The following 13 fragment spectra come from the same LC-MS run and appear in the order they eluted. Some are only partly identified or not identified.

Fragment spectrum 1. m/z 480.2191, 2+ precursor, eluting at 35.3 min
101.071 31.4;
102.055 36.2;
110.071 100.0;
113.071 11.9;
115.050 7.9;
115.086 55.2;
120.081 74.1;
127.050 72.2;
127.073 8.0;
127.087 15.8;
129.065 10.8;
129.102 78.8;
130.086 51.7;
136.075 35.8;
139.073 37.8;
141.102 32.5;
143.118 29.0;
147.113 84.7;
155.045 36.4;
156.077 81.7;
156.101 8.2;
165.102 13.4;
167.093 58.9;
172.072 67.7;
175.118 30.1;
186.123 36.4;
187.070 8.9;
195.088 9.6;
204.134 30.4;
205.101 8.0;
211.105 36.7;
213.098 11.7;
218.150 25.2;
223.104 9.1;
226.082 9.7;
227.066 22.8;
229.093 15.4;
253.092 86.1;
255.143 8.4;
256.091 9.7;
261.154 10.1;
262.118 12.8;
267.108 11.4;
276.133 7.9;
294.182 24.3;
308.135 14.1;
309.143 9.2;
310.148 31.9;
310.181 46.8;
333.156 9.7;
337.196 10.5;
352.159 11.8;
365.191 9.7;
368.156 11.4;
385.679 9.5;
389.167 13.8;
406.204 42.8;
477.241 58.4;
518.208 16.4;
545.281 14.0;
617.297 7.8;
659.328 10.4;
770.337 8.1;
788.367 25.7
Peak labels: 147.113 (y1 +K) | 294.182 (y2 +F) | 545.281 (y4 +GH(cam)) | 659.328 (y5 +N) | 788.367 (y6 +E) | 172.072 (b2 +GN) | 129.102 (y1-H2O) | 130.086 (y1-NH3) | 385.679 (y6-H2O++) | 155.045 (b2-NH3) | 102.055 (imm. E) | 110.071 (imm. H) | 120.081 (imm. F)
What it could be:
  GNENGH(cam)FK [0.75]

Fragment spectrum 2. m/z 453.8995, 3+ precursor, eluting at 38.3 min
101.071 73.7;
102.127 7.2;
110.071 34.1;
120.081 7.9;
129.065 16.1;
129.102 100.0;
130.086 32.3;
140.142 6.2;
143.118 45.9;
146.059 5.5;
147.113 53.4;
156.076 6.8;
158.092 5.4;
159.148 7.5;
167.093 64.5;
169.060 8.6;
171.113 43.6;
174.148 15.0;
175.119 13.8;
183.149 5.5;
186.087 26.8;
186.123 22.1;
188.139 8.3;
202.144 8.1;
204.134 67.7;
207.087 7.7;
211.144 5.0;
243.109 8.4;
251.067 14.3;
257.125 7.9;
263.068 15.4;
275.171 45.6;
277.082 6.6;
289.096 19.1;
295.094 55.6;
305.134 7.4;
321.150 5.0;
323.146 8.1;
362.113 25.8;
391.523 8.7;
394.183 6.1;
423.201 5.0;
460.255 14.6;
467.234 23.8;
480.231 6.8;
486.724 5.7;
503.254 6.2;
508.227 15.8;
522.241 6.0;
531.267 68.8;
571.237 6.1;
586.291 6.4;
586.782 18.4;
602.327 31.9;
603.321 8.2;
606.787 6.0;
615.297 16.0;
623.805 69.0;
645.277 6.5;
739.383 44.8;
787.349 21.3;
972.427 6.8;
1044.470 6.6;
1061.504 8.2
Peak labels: 147.113 (y1 +K) | 204.134 (y2 +G) | 275.171 (y3 +A) | 460.255 (y5 +GQ) | 602.327 (y7 +AA) | 739.383 (y8 +H) | 467.234 (y9++ +H(cam)) | 531.267 (y11++ +GA) | 623.805 (y13++ +GQ) | 171.113 (b2 +LG) | 129.102 (y1-H2O) | 130.086 (y1-NH3) | 186.123 (y2-H2O) | 586.782 (y12-NH3++) | 615.297 (y13-NH3++) | 143.118 (a2) | 129.065 (internal GA) | 158.092 (internal GQ-CO) | 186.087 (internal GQ) | 243.109 (internal GQG) | 257.125 (internal QGA) | 323.146 (internal GAH(cam)) | 101.071 (imm. Q) | 110.071 (imm. H)
What it could be:
  LGQGAH(cam)HAAGQAGK [0.75]

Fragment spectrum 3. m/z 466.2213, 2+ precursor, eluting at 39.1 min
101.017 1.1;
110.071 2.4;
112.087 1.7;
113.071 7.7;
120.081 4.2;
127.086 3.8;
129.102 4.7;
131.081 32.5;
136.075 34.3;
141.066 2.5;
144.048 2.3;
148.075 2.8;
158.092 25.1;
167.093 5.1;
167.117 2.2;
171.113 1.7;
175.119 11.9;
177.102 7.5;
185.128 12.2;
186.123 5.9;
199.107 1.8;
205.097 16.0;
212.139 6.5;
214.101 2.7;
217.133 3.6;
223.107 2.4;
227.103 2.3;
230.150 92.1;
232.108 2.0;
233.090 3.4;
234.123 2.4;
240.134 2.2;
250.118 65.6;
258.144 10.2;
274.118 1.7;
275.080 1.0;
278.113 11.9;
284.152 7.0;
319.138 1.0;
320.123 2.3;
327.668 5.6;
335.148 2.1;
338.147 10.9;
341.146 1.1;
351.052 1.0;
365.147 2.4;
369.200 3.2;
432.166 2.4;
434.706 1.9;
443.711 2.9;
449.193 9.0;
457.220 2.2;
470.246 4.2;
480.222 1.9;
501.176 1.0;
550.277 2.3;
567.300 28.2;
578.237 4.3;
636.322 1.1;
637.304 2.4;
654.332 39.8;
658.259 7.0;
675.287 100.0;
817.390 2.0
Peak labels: 175.119 (y1 +R) | 654.332 (y5) | 327.668 (y5++) | 817.390 (y6 +Y) | 278.113 (b2 +NY) | 658.259 (b5 +ADH(cam)) | 158.092 (y1-NH3) | 636.322 (y5-H2O) | 637.304 (y5-NH3) | 250.118 (a2) | 457.220 (parent-H2O++) | 480.222 (internal ADH(cam)V) | 110.071 (imm. H) | 112.087 (imm. R-NH3) | 136.075 (imm. Y)
What it could be:
  NYADH(cam)VR [0.35]

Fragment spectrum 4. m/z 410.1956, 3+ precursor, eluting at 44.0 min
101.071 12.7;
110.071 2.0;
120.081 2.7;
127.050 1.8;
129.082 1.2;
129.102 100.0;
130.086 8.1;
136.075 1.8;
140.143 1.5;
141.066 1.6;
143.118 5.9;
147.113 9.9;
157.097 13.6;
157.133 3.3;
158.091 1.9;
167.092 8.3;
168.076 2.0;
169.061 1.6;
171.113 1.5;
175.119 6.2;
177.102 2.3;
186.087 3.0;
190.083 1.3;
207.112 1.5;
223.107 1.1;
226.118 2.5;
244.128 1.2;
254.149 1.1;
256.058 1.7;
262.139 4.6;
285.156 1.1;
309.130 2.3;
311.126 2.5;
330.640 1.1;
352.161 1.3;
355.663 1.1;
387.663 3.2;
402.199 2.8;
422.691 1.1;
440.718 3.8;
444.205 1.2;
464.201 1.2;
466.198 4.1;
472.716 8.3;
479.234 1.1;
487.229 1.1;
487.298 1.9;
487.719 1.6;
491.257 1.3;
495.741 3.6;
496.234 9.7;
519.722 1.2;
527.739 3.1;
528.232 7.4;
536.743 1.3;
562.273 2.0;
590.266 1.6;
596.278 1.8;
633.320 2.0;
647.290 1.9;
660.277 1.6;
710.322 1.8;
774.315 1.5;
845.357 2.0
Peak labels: 147.113 (y1 +K) | 262.139 (y2 +D) | 466.198 (y4 +GM(ox)) | 660.277 (y5 +H(cam)) | 330.640 (y5++) | 774.315 (y6 +N) | 387.663 (y6++) | 444.205 (y7++ +L) | 472.716 (y8++ +G) | 536.743 (y9++ +Q) | 157.097 (b2 +GV) | 285.156 (b3 +Q) | 130.086 (y1-NH3) | 244.128 (y2-H2O) | 402.199 (y4-CH4SO) | 596.278 (y5-CH4SO) | 710.322 (y6-CH4SO) | 355.663 (y6-CH4SO++) | 440.718 (y8-CH4SO++) | 464.201 (y8-NH3++) | 527.739 (y9-H2O++) | 528.232 (y9-NH3++) | 129.102 (a2) | 143.118 (internal GL-CO) | 158.091 (internal QG-CO) | 171.113 (internal GL) | 186.087 (internal QG) | 309.130 (internal NH(cam)) | 479.234 (internal GLNH(cam)) | 101.071 (imm. Q) | 110.071 (imm. H)
What it could be:
  GVQGLNH(cam)GM(ox)DK [0.75]

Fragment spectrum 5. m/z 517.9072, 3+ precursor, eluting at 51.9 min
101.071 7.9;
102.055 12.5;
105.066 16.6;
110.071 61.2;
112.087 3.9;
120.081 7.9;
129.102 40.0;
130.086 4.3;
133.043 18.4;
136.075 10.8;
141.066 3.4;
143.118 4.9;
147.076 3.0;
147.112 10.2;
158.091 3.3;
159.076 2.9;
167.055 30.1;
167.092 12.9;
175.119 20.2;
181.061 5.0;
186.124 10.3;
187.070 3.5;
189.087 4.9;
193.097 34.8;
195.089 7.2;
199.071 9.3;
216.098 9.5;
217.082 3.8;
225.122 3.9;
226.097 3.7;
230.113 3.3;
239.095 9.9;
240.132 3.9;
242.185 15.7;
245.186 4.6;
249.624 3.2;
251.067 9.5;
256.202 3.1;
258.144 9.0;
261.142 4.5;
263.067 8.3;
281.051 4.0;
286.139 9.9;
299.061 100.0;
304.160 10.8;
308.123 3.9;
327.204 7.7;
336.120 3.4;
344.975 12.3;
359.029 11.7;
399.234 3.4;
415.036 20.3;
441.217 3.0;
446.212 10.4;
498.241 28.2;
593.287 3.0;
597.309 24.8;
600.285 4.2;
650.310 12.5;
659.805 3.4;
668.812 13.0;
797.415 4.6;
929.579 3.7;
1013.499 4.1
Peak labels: 175.119 (y1 +R) | 304.160 (y2 +E) | 498.241 (y3 +H(cam)) | 249.624 (y3++) | 597.309 (y4 +V) | 1013.499 (y8) | 600.285 (y10++ +GE) | 668.812 (y11++ +H) | 446.212 (y11+++) | 216.098 (b2 +SQ) | 158.091 (y1-NH3) | 659.805 (y11-H2O++) | 199.071 (b2-NH3) | 101.071 (imm. Q) | 102.055 (imm. E) | 110.071 (imm. H) | 112.087 (imm. R-NH3)
What it could be:
  SQHGESESIVH(cam)ER [0.75]

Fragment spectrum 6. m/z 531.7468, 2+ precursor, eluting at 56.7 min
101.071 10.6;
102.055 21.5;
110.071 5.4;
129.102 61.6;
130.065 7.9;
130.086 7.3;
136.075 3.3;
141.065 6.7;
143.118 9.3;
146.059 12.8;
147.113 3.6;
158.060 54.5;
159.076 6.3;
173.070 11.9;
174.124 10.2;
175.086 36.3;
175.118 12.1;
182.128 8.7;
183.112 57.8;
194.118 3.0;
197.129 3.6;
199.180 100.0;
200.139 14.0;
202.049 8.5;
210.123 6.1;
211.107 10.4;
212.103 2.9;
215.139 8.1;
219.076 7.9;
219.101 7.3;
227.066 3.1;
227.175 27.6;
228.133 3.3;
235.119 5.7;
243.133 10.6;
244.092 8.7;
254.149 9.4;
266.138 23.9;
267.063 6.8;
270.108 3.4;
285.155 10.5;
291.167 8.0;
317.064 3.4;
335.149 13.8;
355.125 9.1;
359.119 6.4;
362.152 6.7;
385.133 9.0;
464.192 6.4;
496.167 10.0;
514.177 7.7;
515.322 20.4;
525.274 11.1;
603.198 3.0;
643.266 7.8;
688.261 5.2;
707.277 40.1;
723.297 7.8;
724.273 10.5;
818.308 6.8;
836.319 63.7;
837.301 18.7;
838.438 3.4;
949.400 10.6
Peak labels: 175.118 (y1 +R) | 335.149 (y2 +C(cam)) | 464.192 (y3 +E) | 707.277 (y5 +GE(cam)) | 836.319 (y6 +E) | 949.400 (y7 +L) | 227.175 (b2 +LL) | 818.308 (y6-H2O) | 199.180 (a2) | 102.055 (imm. E)
What it could be:
  LLEGE(cam)EC(cam)R [0.70]

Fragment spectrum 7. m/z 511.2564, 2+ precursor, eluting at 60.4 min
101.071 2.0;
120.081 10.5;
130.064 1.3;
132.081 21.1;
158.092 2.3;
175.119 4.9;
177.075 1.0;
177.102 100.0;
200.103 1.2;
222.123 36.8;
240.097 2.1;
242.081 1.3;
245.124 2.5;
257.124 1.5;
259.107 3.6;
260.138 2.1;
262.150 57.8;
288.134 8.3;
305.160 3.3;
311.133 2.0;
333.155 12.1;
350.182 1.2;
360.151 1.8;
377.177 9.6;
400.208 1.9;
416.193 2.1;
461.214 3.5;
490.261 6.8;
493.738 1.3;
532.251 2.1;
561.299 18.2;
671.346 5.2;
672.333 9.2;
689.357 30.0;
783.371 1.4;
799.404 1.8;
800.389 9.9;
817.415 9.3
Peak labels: 175.119 (y1 +R) | 262.150 (y2 +S) | 377.177 (y3 +D) | 490.261 (y4 +I) | 561.299 (y5 +A) | 689.357 (y6 +Q) | 817.415 (y7 +Q) | 333.155 (b2 +(cam)-FQ) | 461.214 (b3 +Q) | 532.251 (b4 +A) | 158.092 (y1-NH3) | 245.124 (y2-NH3) | 360.151 (y3-NH3) | 671.346 (y6-H2O) | 672.333 (y6-NH3) | 799.404 (y7-H2O) | 800.389 (y7-NH3) | 400.208 (y7-H2O++) | 177.102 (a1) | 305.160 (a2) | 200.103 (internal QA) | 257.124 (internal QQ) | 101.071 (imm. Q) | 120.081 (imm. F)
What it could be:
  (cam)-FQQAIDSR [0.85]

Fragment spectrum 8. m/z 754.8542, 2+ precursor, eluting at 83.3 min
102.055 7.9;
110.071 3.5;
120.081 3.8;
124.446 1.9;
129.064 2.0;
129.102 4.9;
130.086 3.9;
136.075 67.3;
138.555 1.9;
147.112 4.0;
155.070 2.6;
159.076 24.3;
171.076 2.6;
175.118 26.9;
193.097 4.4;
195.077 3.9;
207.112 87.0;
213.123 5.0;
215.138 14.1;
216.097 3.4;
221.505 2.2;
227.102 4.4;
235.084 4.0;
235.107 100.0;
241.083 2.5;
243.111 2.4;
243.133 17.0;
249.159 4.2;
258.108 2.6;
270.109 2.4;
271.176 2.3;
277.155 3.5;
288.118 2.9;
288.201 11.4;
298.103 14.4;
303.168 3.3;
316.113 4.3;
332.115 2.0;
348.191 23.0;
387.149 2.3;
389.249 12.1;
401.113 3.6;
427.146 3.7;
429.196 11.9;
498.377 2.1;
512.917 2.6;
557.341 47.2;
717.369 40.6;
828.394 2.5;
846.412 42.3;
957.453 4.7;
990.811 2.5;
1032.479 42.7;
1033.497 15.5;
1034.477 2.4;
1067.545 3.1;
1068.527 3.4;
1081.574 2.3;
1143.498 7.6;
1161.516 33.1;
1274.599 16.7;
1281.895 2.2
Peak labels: 175.118 (y1 +R) | 288.201 (y2 +L) | 389.249 (y3 +T) | 557.341 (y5 +PA) | 717.369 (y6 +C(cam)) | 846.412 (y7 +E) | 1032.479 (y8 +E(cam)) | 1161.516 (y9 +E) | 1274.599 (y10 +L) | 235.107 (b2 +AY) | 348.191 (b3 +L) | 271.176 (y2-NH3) | 828.394 (y7-H2O) | 1143.498 (y9-H2O) | 207.112 (a2) | 215.138 (internal TL) | 243.133 (internal LE) | 249.159 (internal YL-CO) | 277.155 (internal YL) | 288.118 (internal EE(cam)-CO) | 298.103 (internal EE(cam)-H2O) | 316.113 (internal EE(cam)) | 429.196 (internal LEE(cam)) | 102.055 (imm. E) | 136.075 (imm. Y)
What it could be:
  AYLEE(cam)EC(cam)PATLR [0.70]

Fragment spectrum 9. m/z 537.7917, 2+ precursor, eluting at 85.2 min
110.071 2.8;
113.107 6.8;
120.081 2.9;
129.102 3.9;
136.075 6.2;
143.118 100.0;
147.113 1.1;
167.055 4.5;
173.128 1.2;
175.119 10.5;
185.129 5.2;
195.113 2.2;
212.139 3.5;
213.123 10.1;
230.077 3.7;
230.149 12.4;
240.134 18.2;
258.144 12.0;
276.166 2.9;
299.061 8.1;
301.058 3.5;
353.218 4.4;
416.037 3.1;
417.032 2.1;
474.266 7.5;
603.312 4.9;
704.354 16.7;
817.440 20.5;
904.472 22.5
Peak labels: 175.119 (y1 +R) | 474.266 (y3 +E(cam)L) | 704.354 (y5 +ET) | 817.440 (y6 +I) | 258.144 (b2 +EK) | 240.134 (b2-H2O) | 353.218 (b3-H2O) | 230.149 (a2)
What it could be:
  EKIETE(cam)LR [0.70]
  EKIANTAAEK [0.05]

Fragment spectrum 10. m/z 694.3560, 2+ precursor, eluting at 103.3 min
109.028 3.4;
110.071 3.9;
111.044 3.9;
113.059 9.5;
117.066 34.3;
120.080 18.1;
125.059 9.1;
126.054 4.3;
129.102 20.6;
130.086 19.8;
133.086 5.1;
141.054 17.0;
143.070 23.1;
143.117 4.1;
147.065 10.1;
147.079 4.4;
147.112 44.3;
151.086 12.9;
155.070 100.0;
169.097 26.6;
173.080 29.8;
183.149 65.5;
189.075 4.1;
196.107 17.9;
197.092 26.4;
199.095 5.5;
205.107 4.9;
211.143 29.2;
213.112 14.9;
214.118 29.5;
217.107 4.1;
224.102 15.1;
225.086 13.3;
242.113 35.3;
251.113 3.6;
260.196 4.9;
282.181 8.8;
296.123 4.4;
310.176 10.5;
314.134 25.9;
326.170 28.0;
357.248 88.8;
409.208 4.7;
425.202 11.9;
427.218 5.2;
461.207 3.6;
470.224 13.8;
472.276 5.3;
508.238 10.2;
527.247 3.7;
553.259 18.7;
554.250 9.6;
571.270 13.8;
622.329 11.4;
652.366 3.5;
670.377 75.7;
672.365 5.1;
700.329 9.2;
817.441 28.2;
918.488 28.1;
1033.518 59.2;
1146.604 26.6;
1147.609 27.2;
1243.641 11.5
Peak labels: 147.112 (y1 +K) | 260.196 (y2 +I) | 357.248 (y3 +P) | 472.276 (y4 +D) | 670.377 (y6 +PT) | 817.441 (y7 +F) | 918.488 (y8 +T) | 1033.518 (y9 +D) | 1146.604 (y10 +I) | 1243.641 (y11 +P) | 622.329 (y11++) | 242.113 (b2 +(cam)-SP) | 470.224 (b4 +ID) | 571.270 (b5 +T) | 129.102 (y1-H2O) | 130.086 (y1-NH3) | 652.366 (y6-H2O) | 224.102 (b2-H2O) | 553.259 (b5-H2O) | 700.329 (b6-H2O) | 117.066 (a1) | 214.118 (a2) | 183.149 (internal PI-CO) | 211.143 (internal PI) | 296.123 (internal PTD-H2O) | 314.134 (internal PTD) | 326.170 (internal PID) | 427.218 (internal PIDT) | 120.080 (imm. F) | 1147.609 (y10 M+1)
What it could be:
  (cam)-SPIDTFPTDPIK [0.85]

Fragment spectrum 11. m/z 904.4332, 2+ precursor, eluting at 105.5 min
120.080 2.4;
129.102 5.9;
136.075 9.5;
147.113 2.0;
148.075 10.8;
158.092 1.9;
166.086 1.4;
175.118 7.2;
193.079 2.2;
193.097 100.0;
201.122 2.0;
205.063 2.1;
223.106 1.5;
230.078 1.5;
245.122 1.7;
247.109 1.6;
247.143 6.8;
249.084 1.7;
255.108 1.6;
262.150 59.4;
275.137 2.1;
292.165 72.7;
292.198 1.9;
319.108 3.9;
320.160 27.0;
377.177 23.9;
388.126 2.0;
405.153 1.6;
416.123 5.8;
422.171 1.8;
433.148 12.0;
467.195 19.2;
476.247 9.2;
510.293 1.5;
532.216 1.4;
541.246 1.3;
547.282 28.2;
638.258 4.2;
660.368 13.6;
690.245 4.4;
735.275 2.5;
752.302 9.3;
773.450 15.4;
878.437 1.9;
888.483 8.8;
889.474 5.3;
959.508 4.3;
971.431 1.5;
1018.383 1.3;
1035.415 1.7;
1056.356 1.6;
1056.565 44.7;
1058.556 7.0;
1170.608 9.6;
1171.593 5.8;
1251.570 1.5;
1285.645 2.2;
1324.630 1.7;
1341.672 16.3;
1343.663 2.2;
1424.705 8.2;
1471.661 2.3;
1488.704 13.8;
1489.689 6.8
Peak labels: 175.118 (y1 +R) | 262.150 (y2 +S) | 377.177 (y3 +D) | 476.247 (y4 +V) | 547.282 (y5 +A) | 660.368 (y6 +L) | 773.450 (y7 +L) | 888.483 (y8 +D) | 959.508 (y9 +A) | 1056.565 (y10 +P) | 1170.608 (y11 +N) | 1341.672 (y13 +GN) | 1488.704 (y14 +M(ox)) | 320.160 (b2 +(cam)-YV) | 467.195 (b3 +M(ox)) | 638.258 (b5 +GN) | 752.302 (b6 +N) | 1035.415 (b9 +PAD) | 158.092 (y1-NH3) | 245.122 (y2-NH3) | 1424.705 (y14-CH4SO) | 735.275 (b6-NH3) | 1018.383 (b9-NH3) | 193.097 (a1) | 292.165 (a2) | 205.063 (internal M(ox)G) | 247.109 (internal VM(ox)) | 319.108 (internal M(ox)GN) | 433.148 (internal M(ox)GNN) | 510.293 (internal PADLL) | 136.075 (imm. Y)
What it could be:
  (cam)-YVM(ox)GNNPADLLAVDSR [0.70]

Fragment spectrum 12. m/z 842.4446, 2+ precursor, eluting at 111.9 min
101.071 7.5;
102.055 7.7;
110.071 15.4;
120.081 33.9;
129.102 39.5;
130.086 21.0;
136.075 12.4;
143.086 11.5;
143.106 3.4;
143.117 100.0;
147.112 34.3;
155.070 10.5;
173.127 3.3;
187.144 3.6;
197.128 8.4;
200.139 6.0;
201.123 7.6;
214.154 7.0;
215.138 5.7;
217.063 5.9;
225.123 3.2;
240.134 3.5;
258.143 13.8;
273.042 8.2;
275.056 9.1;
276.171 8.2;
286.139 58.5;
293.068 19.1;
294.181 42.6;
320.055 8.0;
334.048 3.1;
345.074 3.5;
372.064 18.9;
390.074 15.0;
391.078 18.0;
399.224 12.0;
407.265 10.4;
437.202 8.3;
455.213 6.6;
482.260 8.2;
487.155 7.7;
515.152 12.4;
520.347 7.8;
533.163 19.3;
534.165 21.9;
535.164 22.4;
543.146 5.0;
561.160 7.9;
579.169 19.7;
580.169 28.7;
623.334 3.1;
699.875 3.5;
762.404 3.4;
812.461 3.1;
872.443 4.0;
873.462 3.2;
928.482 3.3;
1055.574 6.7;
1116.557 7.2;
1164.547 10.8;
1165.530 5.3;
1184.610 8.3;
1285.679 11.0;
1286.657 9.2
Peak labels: 147.112 (y1 +K) | 294.181 (y2 +F) | 407.265 (y3 +L) | 520.347 (y4 +I) | 812.461 (y6 +YE) | 1055.574 (y8 +KD) | 1184.610 (y9 +E) | 1285.679 (y10 +T) | 699.875 (y11++ +L) | 286.139 (b2 +(cam)-LD) | 399.224 (b3 +L) | 872.443 (b7) | 1164.547 (b9 +YE) | 129.102 (y1-H2O) | 130.086 (y1-NH3) | 276.171 (y2-H2O) | 482.260 (b4-H2O) | 143.117 (a1) | 258.143 (a2) | 187.144 (internal LT-CO) | 197.128 (internal LT-H2O) | 215.138 (internal LT) | 102.055 (imm. E) | 120.081 (imm. F) | 136.075 (imm. Y)
What it could be:
  (cam)-LDLTEKDYEILFK [0.65]
  LD(cam)LTEKDYEILFK [0.05]

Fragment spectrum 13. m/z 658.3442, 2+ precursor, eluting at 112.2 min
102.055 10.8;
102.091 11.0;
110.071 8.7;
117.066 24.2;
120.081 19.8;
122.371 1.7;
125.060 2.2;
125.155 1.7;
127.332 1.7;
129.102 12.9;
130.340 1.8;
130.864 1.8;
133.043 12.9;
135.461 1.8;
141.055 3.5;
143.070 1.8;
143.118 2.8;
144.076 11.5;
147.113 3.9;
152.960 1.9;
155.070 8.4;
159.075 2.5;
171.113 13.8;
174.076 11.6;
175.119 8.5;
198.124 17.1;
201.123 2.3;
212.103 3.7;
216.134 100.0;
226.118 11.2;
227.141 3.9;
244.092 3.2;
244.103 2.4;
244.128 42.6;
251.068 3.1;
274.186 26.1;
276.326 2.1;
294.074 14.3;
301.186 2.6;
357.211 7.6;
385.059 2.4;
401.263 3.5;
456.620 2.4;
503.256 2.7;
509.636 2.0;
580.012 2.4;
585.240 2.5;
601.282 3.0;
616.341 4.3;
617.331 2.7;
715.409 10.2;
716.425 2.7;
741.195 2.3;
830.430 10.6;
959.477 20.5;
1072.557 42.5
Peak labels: 175.119 (y1 +R) | 274.186 (y2 +V) | 503.256 (y4 +ND) | 616.341 (y5 +I) | 715.409 (y6 +V) | 830.430 (y7 +D) | 959.477 (y8 +E) | 1072.557 (y9 +I) | 244.128 (b2 +(cam)-SV) | 357.211 (b3 +I) | 601.282 (b5 +ED) | 226.118 (b2-H2O) | 117.066 (a1) | 216.134 (a2) | 102.055 (imm. E)
What it could be:
  (cam)-SVIEDVINDVR [0.65]

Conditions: Source organism: Homo sapiens. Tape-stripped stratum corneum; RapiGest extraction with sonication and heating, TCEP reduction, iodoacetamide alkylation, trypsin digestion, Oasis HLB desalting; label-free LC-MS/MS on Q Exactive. The sample: material: tape-stripped skin stratum corneum; clinical group: actinic keratosis. The proteins had been digested by trypsin. Mass spectrometer Q Exactive, fragmentation HCD.